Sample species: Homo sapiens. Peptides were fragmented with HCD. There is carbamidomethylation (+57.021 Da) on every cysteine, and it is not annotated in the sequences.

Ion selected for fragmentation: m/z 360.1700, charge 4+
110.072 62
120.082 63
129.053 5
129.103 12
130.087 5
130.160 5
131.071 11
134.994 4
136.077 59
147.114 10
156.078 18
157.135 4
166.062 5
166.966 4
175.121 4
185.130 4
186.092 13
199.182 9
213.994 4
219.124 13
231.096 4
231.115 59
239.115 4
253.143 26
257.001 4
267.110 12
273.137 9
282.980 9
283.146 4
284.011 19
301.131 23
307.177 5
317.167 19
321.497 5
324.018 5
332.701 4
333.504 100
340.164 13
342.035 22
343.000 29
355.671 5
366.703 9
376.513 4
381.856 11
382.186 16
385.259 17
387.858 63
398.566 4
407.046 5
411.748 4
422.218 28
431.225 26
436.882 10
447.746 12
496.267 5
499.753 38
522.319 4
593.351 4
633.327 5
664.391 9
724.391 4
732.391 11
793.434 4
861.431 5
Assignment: EFYHEVHRPSH (0.90)
Modified residues: none
Precursor mass error: -5.3 ppm
Explained intensity: 59%
Protein match: Pre-mRNA-processing-splicing factor 8 (PRPF8, Q6P2Q9)
Observed mass: 1436.651 Da
Order not fixed by the main ion series: P9-S10
Fragment annotation:
- immonium H, 110.072
- immonium F, 120.082
- immonium Y, 136.077
- y1, 156.078
- internal-HE-CO, 239.115
- internal-HE, 267.110
- internal-YH-CO, 273.137
- internal-YH, 301.131
- y5++, 317.167
- y8+++, 333.504
- y3, 340.164
- precursor-H2O++++, 355.671
- y6++, 366.703
- y9+++, 387.858
- y7-H2O++, 422.218
- y7++, 431.225
- y10+++, 436.882
- y4, 496.267
- y8++, 499.753
- y5, 633.327
- y6, 732.391
- y7, 861.431